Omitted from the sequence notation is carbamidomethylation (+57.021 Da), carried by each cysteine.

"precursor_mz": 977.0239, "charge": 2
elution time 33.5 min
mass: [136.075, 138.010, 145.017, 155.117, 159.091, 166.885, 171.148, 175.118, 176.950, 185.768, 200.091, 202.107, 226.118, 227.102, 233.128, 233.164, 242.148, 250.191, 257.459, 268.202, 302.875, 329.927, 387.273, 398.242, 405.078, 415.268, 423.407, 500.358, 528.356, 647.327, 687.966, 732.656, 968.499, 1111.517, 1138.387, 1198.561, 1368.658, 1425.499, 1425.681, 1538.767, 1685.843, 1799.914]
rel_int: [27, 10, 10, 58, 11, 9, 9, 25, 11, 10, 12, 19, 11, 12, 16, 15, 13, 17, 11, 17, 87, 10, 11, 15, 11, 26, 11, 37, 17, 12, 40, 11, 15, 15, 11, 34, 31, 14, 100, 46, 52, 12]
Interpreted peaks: 175.118 = y1, 1111.517 = y9, 1198.561 = y10, 1368.658 = y12, 1425.681 = y13, 1538.767 = y14, 1685.843 = y15, 155.117 = b1, 268.202 = b2, 415.268 = b3, 528.356 = b4, 250.191 = b2-18, 398.242 = b3-17, 387.273 = a3, 500.358 = a4, 968.499 = p-17(2+)
Sequence: [+26.0157]-KLFIGGLSFETTEESLR
Reliability: strong
Modifications: an acetaldehyde adduct on the N-terminus
Precursor mass error: +4.0 ppm
Protein's organism: Mus musculus
Precursor neutral mass: 1952.033 Da
Residues whose order the peaks leave open: G6-L7, F9-L16

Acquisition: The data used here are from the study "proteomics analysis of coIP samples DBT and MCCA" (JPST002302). Derived from Mus musculus. Sample conditions: treatment: anti-MCCA antibody pull-down. The proteins had been digested by trypsin. Spectra from Q Exactive, fragmentation method HCD.